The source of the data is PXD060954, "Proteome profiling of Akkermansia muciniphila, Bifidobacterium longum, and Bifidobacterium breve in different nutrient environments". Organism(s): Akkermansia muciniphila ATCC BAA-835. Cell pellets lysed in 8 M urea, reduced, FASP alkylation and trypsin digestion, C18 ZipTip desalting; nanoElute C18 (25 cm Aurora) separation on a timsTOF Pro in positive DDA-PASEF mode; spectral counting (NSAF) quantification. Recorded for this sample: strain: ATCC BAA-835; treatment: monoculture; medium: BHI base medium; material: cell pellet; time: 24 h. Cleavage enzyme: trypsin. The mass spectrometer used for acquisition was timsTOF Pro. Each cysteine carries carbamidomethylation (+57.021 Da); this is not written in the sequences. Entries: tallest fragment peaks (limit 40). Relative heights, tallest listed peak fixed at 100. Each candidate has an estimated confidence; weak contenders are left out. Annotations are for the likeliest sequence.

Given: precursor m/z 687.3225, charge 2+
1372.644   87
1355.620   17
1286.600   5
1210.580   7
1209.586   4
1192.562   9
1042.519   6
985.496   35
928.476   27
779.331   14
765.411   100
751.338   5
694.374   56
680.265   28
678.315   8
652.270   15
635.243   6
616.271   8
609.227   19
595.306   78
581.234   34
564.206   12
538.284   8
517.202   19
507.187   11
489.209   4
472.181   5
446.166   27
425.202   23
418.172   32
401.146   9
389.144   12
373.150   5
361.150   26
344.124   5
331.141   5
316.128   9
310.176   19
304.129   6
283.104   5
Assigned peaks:
- 310.176: y2
- 425.202: y3
- 538.284: y4
- 595.306: y5
- 694.374: y6
- 765.411: y7
- 928.476: y8
- 985.496: y9
- 1042.519: y10
- 1210.580: y12
- 389.144: b4
- 446.166: b5
- 609.227: b6
- 680.265: b7
- 779.331: b8
- 1192.562: y12-H2O
- 304.129: a3
- 361.150: a4
- 418.172: a5
- 581.234: a6
- 652.270: a7
- 751.338: a8
- 678.315: precursor-H2O++
- 283.104: internal N[Ammonia-loss]AGG
Shortlist:
  YN[Ammonia-loss]AGGYAVGIDYK: likely
Observed mass: 1372.630 Da